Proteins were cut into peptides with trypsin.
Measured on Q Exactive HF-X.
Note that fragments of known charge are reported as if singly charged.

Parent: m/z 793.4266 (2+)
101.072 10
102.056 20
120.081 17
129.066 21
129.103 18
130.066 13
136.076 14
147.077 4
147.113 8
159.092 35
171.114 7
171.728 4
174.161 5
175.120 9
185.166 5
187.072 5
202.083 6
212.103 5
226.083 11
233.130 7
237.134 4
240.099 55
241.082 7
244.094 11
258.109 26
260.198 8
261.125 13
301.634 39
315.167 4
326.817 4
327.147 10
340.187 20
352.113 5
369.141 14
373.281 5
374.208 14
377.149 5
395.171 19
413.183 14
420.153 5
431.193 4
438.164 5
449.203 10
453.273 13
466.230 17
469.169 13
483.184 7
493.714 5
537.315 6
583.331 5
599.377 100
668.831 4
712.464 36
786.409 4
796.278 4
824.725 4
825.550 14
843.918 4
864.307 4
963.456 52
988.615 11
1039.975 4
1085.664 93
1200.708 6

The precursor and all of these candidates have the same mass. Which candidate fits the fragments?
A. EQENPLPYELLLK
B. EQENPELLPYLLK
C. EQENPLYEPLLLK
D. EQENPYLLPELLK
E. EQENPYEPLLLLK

Chosen: D (EQENPYLLPELLK). b and y ion matches: 6 for A, 6 for B, 7 for C, 9 for D and 7 for E.

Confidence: 0.99
Fragment annotation: 147.113: y1 | 260.198: y2 | 373.281: y3 | 599.377: y5 | 712.464: y6 | 825.550: y7 | 988.615: y8 | 1085.664: y9 | 258.109: b2 | 129.103: y1-H2O | 240.099: b2-H2O | 241.082: b2-NH3 | 369.141: b3-H2O | 483.184: b4-H2O | 102.056: a1 | 212.103: int. NP | 226.083: int. EN-H2O | 233.130: int. PY-CO | 244.094: int. EN | 261.125: int. PY | 340.187: int. LPE | 374.208: int. PYL | 453.273: int. LLPE | 101.072: immonium Q | 136.076: immonium Y